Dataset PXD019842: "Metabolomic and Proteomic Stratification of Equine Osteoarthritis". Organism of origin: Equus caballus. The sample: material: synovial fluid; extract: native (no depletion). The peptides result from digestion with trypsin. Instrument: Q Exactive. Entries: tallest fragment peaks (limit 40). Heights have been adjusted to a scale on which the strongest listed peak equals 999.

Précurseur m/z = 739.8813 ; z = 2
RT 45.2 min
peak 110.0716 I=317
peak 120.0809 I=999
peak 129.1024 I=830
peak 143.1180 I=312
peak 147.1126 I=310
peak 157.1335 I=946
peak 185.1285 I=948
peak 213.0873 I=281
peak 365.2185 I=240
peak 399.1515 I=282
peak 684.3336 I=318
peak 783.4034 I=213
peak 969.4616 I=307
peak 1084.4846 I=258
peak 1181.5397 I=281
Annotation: 120.08 is Imm-F; 185.13 is b2; 157.13 is a2; 129.10 is y1-H2O; 684.33 is y6; 147.11 is y1; 969.46 is y9; 399.15 is int PDGE; 1181.54 is y11; 213.09 is int PD; 1084.48 is y10; 365.22 is y3; 783.40 is y7
Assignment: AILPDGEVFGDFAK
Chance of being right: 99%
Elemental formula: C69H103N15O21
Calculated mass: 1477.7453 Da
Error: +1.9 ppm
Intensity explained: 91%
Source protein: Alpha-2-macroglobulin (A2M, F6QAD8)
Location: 546-559
Species: Equus caballus
Specificity: one end was not made by the enzyme
Order not shown by the fragments: A1-I2, G6-E7, F9-D11, F12-A13